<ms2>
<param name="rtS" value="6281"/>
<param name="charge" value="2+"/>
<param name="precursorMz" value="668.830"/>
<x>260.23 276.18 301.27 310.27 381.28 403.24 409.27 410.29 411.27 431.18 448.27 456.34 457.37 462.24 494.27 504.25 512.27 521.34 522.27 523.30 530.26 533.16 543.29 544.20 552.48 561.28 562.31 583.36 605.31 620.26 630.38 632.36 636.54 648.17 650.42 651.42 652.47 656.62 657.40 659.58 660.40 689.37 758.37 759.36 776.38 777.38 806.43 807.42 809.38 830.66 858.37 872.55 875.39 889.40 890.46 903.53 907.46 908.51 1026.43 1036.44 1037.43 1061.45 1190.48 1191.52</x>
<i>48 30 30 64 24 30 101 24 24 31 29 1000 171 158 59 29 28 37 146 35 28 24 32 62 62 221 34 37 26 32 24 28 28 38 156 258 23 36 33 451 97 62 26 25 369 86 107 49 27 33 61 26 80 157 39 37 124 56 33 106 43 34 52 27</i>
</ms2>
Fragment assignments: 659.58: p-H2O++; 776.38: y6; 561.28: y4 or b5; 462.24: y3; 889.40: y7; 1036.44: y8; 777.38: y6 13C; 875.39: b8; 689.37: y5; 858.37: b8-NH3; 1190.48: b10; 1037.43: y8 13C; 890.46: y7 13C; 583.36: y9++; 1061.45: b9; 620.26: a6; 431.18: b4-NH3; 276.18: y2; 448.27: b4; 1191.52: b10 13C
Call: GNEFLSQVWEK - 99%
Mods: none; Intensity explained: 38%; Bond coverage: 8 of 10; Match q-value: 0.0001; Organism: Magallana gigas; Neutral mass: 1335.645 Da; Order taken from the database: G1-N2, Q7-V8

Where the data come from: The sample was prepared from Magallana gigas. Sample details: material: gill mitochondria; extract: phosphoprotein-enriched mitochondrial proteins. Protease for the digest: trypsin. Precursor fragmentation: CID. Expect fragment mass errors of up to 0.5 m/z.